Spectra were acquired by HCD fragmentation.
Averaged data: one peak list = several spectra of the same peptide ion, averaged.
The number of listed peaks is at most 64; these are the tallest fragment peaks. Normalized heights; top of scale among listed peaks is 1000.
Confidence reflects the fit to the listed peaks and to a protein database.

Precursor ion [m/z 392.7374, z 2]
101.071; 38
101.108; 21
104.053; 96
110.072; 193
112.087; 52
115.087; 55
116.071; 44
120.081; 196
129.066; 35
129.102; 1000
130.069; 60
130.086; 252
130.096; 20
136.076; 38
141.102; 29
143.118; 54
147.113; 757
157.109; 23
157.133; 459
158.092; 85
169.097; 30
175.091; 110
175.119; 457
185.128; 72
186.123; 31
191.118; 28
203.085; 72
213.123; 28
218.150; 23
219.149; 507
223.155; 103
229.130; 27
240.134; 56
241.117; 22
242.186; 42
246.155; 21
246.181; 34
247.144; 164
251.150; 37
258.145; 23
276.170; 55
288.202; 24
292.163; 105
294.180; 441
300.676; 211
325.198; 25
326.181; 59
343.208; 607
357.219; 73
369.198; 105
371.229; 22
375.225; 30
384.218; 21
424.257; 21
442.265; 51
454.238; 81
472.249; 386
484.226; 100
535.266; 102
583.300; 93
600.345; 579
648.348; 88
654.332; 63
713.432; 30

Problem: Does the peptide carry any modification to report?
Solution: No, none to report.

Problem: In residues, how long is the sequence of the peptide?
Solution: Residues: 7.

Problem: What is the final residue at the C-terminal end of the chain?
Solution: R = arginine.

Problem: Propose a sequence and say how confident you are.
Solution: ALKEPAR, 99%

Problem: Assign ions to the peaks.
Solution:
| m/z | ion |
|---|---|
| 175.119 | y1 |
| 246.155 | y2 |
| 343.208 | y3 |
| 472.249 | y4 |
| 600.345 | y5 |
| 300.676 | y5++ |
| 713.432 | y6 |
| 357.219 | y6++ |
| 185.128 | b2 |
| 442.265 | b4 |
| 157.109 | y1-H2O |
| 158.092 | y1-NH3 |
| 229.130 | y2-NH3 |
| 325.198 | y3-H2O |
| 326.181 | y3-NH3 |
| 454.238 | y4-H2O |
| 292.163 | y5-NH3++ |
| 424.257 | b4-H2O |
| 213.123 | b4-NH3++ |
| 157.133 | a2 |
| 371.229 | int LKE |
| 101.108 | imm. K |
| 112.087 | imm. R-NH3 |

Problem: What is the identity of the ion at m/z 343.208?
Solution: The peak at m/z 343.208 is the ion y3, which here means the last 3 residues (PAR), charge 1+.

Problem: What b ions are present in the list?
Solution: b2 and b4.

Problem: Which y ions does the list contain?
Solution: y1, y2, y3, y4, y5 and y6.

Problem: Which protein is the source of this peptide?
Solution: Phosphoglycerate kinase (pgk, P0A799), residues 177 to 183.